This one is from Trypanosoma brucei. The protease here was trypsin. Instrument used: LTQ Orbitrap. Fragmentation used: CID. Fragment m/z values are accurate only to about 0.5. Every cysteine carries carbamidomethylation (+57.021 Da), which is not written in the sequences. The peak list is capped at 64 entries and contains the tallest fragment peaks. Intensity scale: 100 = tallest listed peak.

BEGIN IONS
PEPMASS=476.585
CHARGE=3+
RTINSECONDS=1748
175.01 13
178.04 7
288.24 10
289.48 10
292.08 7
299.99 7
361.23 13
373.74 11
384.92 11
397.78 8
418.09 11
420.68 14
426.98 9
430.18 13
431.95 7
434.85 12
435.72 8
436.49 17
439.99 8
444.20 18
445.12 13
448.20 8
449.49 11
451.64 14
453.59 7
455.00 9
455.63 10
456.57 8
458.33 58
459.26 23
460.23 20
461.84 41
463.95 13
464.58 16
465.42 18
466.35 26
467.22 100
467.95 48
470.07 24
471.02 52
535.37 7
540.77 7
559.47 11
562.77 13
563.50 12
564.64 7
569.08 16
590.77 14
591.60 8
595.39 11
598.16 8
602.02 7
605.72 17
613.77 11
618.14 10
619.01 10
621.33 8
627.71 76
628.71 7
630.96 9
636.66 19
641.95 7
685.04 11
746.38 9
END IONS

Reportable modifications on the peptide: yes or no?
No modification to report.

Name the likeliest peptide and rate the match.
RYREYTVVGER, 0.99

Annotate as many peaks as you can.
| m/z | ion |
|---|---|
| 175.01 | y_1 |
| 361.23 | y_3 |
| 559.47 | y_5 |
| 636.66 | y_10^2 |
| 384.92 | b_5^2 |
| 562.77 | b_9^2 |
| 627.71 | b_10^2 |
| 467.95 | y_8-H2O^2 |
| 458.33 | b_3-H2O |
| 292.08 | a_2 |
| 448.20 | a_3 |
| 471.02 | parent-H2O^3 |
| 459.26 | b_3-H2O iso1 |